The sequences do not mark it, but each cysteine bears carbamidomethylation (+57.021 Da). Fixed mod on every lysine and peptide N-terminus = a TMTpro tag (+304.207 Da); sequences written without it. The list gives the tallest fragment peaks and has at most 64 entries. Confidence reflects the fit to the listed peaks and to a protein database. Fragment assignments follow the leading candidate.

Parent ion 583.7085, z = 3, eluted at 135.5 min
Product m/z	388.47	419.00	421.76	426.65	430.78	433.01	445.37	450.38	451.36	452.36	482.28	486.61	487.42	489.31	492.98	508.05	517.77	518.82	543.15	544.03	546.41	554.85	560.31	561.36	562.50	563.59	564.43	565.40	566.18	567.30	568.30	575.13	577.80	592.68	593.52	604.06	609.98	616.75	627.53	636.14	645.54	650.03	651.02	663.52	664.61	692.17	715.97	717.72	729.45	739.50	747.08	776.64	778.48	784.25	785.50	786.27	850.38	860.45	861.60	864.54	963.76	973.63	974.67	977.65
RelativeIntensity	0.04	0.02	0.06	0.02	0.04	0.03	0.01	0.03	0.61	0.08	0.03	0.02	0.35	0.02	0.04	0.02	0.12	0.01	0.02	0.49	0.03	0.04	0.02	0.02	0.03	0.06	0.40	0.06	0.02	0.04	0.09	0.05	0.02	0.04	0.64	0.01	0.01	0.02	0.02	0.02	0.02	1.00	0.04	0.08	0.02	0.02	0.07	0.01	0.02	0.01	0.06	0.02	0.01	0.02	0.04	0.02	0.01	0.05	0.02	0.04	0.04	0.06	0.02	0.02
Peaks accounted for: [(451.36, "y1 +K"), (564.43, "y2 +L"), (663.52, "y3 +V"), (860.45, "b5"), (430.78, "b5^2"), (973.63, "b6 +L"), (487.42, "b6^2"), (544.03, "b7^2 +L"), (593.52, "b8^2 +V"), (650.03, "b9^2 +L"), (729.45, "b4-H2O"), (452.36, "y1 13C"), (565.40, "y2 13C"), (664.61, "y3 13C"), (861.60, "b5 13C"), (974.67, "b6 13C")]
Proposed sequence: EEPSLLLVLK
How sure: firm, 99%
Mass error: +5.3 ppm
Share of listed intensity explained: 73%
Cleavages seen: 5 of 9
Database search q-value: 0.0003
Species: Homo sapiens
Observed mass: 1748.104 Da

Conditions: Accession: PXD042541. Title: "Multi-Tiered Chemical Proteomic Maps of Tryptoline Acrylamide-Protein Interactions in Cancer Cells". The sample was obtained from Homo sapiens. Experimental condition: strain: Ramos; material: cells. Proteolysis was carried out with trypsin. MS2 fragmentation method: CID. Fragment m/z values are accurate only to about 0.5.